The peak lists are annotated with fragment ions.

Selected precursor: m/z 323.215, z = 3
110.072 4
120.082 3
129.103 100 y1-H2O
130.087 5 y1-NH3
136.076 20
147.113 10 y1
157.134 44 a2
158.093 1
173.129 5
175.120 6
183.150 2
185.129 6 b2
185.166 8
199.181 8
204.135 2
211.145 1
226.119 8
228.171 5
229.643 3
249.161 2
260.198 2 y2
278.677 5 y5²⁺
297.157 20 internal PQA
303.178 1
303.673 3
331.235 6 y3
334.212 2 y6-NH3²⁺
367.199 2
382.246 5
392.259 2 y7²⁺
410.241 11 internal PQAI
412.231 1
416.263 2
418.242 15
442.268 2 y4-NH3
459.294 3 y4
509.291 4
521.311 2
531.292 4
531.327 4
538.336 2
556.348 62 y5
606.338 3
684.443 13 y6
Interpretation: ALVKPQAIK - 99%
Mods: none
Calculated monoisotopic mass: 966.6226 Da
Matched intensity: 70%
Measured neutral mass: 966.623 Da
Order not shown by the fragments: A1-L2

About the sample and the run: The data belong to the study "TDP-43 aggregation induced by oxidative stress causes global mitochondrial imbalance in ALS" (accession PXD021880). Taxonomy: Mus musculus. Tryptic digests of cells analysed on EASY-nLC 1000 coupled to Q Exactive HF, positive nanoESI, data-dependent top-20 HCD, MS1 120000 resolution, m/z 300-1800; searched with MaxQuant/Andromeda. Enzymatic digestion was performed using trypsin. The mass spectrometer was Q Exactive HF. Fragment m/z values are singly charged equivalents where a charge could be assigned, and as recorded otherwise.